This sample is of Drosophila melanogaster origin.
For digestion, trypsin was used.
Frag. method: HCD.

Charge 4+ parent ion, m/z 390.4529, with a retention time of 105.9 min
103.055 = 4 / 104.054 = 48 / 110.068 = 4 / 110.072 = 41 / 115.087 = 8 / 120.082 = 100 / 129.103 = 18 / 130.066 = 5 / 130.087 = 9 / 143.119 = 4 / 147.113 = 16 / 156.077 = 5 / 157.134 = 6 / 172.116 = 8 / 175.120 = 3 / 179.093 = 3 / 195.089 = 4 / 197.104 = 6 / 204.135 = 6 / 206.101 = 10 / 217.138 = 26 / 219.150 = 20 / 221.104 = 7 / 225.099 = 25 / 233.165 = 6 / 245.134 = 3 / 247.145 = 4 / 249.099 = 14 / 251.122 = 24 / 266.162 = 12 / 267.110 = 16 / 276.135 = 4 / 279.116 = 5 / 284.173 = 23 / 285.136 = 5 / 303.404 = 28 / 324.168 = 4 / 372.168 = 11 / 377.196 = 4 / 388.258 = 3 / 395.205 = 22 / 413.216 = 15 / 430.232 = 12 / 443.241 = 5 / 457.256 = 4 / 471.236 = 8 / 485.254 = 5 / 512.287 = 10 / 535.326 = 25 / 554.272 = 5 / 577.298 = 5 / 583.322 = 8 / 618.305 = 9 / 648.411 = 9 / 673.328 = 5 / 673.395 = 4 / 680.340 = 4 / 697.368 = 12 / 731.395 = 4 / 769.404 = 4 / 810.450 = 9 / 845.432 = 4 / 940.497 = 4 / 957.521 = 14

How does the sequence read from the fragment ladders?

For the precursor at m/z 390.4529 in charge state 4+, the neutral mass is 1557.782 Da.

y series (read from the C-terminus; start 19.018, water plus a proton):
y1 147.113: +128.095 = K
y2 284.173: +137.060 = H
y3 413.216: +129.043 = E
y4 512.287: +99.071 = V
y5 583.322: +71.035 = A
y6 697.368: +114.046 = N
y7 810.450: +113.082 = L/I
y8 957.521: +147.071 = F
Mass difference, last y ion to MH+: 601.27 = an unread stretch

These singly charged ions give only part of the sequence: [gap 601.27]FLNAVEHK. Any L could be I.

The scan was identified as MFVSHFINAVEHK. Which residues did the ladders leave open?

601.27 Da is MFVSH, whose residues add up to 601.268.
Whole peptide: calculated 1557.776 Da, measured 1557.782.

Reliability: 0.99
Peak labels: 104.054 (imm(M)), 110.072 (imm(H)), 120.082 (imm(F)), 129.103 (y_1-H2O), 130.087 (y_1-NH3), 147.113 (y_1), 197.104 (int(SH-CO)), 219.150 (int(FV-CO)), 225.099 (int(SH)), 247.145 (int(FV)), 249.099 (int(EH-H2O)), 251.122 (a_2), 266.162 (y_2-H2O), 267.110 (int(EH)), 279.116 (b_2), 284.173 (y_2), 285.136 (int(HF)), 324.168 (int(VSH)), 372.168 (int(SHF)), 395.205 (y_3-H2O), 413.216 (y_3), 471.236 (int(FVSH)), 485.254 (int(SHFI)), 512.287 (y_4), 583.322 (y_5), 680.340 (y_6-NH3), 697.368 (y_6), 810.450 (y_7), 940.497 (y_8-NH3), 957.521 (y_8)